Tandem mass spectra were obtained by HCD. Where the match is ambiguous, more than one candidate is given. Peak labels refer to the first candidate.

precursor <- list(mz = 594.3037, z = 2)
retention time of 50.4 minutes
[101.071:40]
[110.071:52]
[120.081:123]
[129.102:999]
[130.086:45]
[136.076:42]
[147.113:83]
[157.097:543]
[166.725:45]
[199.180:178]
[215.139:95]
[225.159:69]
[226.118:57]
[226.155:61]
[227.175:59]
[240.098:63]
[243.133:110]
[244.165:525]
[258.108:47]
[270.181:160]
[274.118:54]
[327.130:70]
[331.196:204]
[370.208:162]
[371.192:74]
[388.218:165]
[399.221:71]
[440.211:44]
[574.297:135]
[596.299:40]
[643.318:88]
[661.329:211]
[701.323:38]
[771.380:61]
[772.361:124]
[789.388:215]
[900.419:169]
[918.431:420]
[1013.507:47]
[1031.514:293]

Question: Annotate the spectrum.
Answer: [(101.071, "Q immonium"), (129.102, "a1"), (130.086, "y1-NH3"), (147.113, "y1"), (157.097, "b1"), (215.139, "int IE-CO"), (226.155, "y2-H2O"), (240.098, "int EQ-H2O"), (243.133, "int IE"), (244.165, "y2"), (258.108, "int EQ"), (270.181, "b2"), (274.118, "int SW"), (331.196, "y3"), (370.208, "y4-H2O"), (371.192, "y4-NH3"), (388.218, "y4"), (399.221, "b3"), (574.297, "y5"), (596.299, "b5-H2O"), (643.318, "y6-H2O"), (661.329, "y6"), (771.380, "y7-H2O"), (772.361, "y7-NH3"), (789.388, "y7"), (900.419, "y8-H2O"), (918.431, "y8"), (1013.507, "y9-H2O"), (1031.514, "y9")]

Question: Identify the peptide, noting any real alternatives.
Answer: [Carbamyl]-IIEQSWGSPK
Probability: 0.99